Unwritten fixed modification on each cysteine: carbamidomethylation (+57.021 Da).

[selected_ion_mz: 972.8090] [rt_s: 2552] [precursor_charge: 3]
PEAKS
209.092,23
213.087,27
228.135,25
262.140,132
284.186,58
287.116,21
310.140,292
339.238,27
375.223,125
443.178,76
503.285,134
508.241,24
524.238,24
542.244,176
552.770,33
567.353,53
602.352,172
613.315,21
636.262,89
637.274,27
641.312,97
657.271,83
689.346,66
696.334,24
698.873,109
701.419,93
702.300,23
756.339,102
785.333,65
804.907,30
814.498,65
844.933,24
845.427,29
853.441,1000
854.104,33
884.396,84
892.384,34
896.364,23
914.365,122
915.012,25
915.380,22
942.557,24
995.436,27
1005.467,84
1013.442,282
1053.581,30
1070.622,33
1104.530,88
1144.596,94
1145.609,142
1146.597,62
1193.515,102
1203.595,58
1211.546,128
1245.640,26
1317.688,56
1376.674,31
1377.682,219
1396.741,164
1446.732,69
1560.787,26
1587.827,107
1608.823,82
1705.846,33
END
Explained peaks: y2 +DK 262.140, y3 +L 375.223, y4 +Q 503.285, y5 +V 602.352, y6 +V 701.419, y7 +L 814.498, y8 +Q 942.557, y9 +Q 1070.622, y12 +PND 1396.741, y12^2 698.873, y14 +PD 1608.823, y14^2 804.907, y15^2 +P 853.441, b5 542.244, b6 +V 641.312, b7 +D 756.339, b8 +Q 884.396, b9 +E 1013.442, b11 +PT 1211.546, y9-17 1053.581, y15-17^2 844.933, b5-18 524.238, b9-18 995.436, b11-18 1193.515, a6 613.315, internal PD 213.087, internal VQ 228.135, internal PPD 310.140, internal PDTE 443.178, internal PTPPD 508.241, internal PPDPND 636.262, internal PDTEVD 657.271, internal PNDQQL 696.334, y15-17^2 13C 845.427
Interpretation: VPDTEVDQEPTPPDPNDQQLVVQLDK (confidence 99%)
Modifications: none; Chemical formula: C125H198N32O48; Monoisotopic mass: 2915.4036 Da; Precursor mass error: +0.5 ppm; Backbone bonds with an ion: 16 of 25; Protein: Biopolymer transport protein, ExbD/TolR family (MXAN_1446, Q1DCC0)

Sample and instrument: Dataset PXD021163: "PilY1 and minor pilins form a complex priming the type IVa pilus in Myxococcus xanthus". Sample source (organism): Myxococcus xanthus DK 1622. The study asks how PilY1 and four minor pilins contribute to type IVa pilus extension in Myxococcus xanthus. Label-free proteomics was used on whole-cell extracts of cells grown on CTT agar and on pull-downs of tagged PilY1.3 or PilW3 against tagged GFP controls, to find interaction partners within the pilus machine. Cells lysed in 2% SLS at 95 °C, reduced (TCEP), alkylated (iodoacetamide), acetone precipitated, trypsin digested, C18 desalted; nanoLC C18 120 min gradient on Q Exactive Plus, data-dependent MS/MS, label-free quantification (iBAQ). Sample conditions: strain: DK1622 derivative. Digestion: trypsin.